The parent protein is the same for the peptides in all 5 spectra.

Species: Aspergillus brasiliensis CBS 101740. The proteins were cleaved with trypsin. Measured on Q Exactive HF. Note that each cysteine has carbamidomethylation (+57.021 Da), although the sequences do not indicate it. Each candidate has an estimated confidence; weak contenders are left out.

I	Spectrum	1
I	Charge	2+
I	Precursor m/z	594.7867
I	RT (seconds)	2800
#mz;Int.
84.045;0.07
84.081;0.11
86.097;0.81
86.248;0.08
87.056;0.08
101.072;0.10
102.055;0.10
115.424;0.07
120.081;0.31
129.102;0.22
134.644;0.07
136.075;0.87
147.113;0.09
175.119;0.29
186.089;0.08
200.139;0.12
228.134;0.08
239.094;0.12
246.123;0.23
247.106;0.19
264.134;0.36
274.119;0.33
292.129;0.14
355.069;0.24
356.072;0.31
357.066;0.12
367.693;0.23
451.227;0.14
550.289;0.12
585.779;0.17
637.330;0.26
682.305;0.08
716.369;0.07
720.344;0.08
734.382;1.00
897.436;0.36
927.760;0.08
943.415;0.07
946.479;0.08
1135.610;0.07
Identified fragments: E-H2O immonium at 84.045, a1 at 101.072, E immonium at 102.055, F immonium at 120.081, Y immonium at 136.075, y1 at 175.119, a2 at 264.134, b2-H2O at 274.119, b2 at 292.129, y6++ at 367.693, y3 at 451.227, y4 at 550.289, parent-H2O++ at 585.779, y5 at 637.330, y6-H2O at 716.369, y6 at 734.382, y7 at 897.436
Match: QYYPSVFER
Match confidence: 0.99

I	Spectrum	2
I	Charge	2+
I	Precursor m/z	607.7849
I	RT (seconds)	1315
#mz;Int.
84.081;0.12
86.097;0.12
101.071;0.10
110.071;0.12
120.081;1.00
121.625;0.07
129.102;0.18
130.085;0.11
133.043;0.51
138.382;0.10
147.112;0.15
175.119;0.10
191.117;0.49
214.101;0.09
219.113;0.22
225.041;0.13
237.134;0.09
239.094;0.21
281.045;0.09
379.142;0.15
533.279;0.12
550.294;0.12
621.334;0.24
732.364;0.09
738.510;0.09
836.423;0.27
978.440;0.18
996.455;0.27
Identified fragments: K-NH3 immonium at 84.081, Q immonium at 101.071, F immonium at 120.081, y1-H2O at 129.102, y1-NH3 at 130.085, C(cam) immonium at 133.043, y1 at 147.112, a2 at 191.117, b2 at 219.113, b3 at 379.142, y4 at 550.294, y5 at 621.334, y6-NH3 at 732.364, y7 at 836.423, y8-H2O at 978.440, y8 at 996.455
Match: FACSQAQQFK
Match confidence: 0.99

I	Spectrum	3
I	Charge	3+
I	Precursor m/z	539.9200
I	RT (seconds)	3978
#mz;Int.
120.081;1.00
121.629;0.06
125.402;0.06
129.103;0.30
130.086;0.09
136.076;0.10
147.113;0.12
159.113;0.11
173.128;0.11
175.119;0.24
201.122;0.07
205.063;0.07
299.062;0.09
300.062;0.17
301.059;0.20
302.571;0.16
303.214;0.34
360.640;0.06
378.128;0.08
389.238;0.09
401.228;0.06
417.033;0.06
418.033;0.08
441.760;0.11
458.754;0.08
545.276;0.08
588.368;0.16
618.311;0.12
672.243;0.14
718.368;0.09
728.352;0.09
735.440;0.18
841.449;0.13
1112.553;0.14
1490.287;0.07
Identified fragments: F immonium at 120.081, y1-H2O at 129.103, y1-NH3 at 130.086, y1 at 147.113, b2 at 205.063, int(DDF) at 378.128, y3 at 389.238, y7++ at 441.760, y5 at 588.368, b7-CH4SO at 672.243, y6 at 735.440, y9 at 1112.553
Match: M(ox)GDSVDDFFAKLEK
Match confidence: 0.99

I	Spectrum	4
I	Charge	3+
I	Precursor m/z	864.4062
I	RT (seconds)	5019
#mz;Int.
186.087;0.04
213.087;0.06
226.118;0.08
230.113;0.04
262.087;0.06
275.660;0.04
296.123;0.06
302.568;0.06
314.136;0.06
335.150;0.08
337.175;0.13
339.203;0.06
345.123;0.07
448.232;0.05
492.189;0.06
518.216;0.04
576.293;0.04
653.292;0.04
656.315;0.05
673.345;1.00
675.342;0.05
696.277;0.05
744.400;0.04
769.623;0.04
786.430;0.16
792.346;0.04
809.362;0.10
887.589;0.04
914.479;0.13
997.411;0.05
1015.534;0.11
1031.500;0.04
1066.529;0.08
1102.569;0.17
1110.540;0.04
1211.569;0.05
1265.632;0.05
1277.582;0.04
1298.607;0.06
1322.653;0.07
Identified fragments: int(PD) at 213.087, int(PQ) at 226.118, int(TQ) at 230.113, b2 at 262.087, int(PDT-H2O) at 296.123, int(PDT) at 314.136, y2 at 335.150, y5++ at 337.175, int(QIP) at 339.203, b3-H2O at 345.123, y3 at 448.232, b4-H2O at 492.189, y4 at 576.293, y5-NH3 at 656.315, y5 at 673.345, b5 at 696.277, y6 at 786.430, b6 at 809.362, y7 at 914.479, y8 at 1015.534, y9 at 1102.569, y10 at 1265.632, y11 at 1322.653
Match: CTTFWLPDTFGYSTQIPQICR
Match confidence: 0.99

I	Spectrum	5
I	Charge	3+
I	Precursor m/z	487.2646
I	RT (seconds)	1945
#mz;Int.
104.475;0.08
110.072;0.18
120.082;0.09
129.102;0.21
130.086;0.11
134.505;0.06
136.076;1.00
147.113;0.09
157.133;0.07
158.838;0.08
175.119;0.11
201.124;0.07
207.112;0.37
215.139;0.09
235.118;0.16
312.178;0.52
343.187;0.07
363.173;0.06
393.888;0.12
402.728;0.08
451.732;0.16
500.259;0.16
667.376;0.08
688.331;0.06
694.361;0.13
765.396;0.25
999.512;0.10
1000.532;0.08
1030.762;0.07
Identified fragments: H immonium at 110.072, Y immonium at 136.076, y1 at 175.119, a2 at 207.112, int(PH) at 235.118, y2 at 312.178, y8++ at 451.732, y9++ at 500.259, y6 at 694.361, y7 at 765.396, y9 at 999.512
Match: YAILPHAGPLDHR
Match confidence: 0.99

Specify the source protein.
Alpha-mannosidase (ASPBRDRAFT_115517, A0A1L9UVH3).

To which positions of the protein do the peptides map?
FACSQAQQFK (326-335), QYYPSVFER (339-347), CTTFWLPDTFGYSTQIPQICR (396-416), MGDSVDDFFAKLEK (525-538), YAILPHAGPLDHR (947-959).

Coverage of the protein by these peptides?
Sequence coverage: 67/1089 residues, 6%.